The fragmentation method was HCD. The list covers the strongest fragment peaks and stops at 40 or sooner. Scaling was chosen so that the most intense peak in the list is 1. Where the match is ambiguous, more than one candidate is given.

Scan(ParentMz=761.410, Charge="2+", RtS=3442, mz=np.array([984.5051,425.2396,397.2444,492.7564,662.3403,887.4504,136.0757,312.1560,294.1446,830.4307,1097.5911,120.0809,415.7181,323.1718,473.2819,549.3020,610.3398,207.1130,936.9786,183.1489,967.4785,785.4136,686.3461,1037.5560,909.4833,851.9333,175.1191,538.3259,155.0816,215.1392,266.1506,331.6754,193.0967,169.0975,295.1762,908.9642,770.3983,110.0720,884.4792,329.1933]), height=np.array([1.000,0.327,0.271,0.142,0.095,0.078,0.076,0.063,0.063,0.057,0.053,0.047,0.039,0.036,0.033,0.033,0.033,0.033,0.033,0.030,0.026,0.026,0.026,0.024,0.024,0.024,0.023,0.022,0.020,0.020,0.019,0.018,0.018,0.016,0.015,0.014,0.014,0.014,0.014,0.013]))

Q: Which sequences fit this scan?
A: [Gln->pyro-Glu]-QTVILPGPAPWGFR [firm, 99%]

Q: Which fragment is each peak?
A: 175.12 -> y1 | 662.34 -> y5 | 830.43 -> y7 | 415.72 -> y7(2+) | 887.45 -> y8 | 984.51 -> y9 | 492.76 -> y9(2+) | 1097.59 -> y10 | 549.30 -> y10(2+) | 312.16 -> b3 | 425.24 -> b4 | 538.33 -> b5 | 967.48 -> y9-17 | 294.14 -> b3-18 | 397.24 -> a4 | 155.08 -> PG internal | 169.10 -> PA internal | 266.15 -> PAP internal | 323.17 -> PGPA internal | 120.08 -> imm F

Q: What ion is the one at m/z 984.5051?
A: What appears at m/z 984.5051 is y9, namely the last 9 residues (PGPAPWGFR), charge 1+.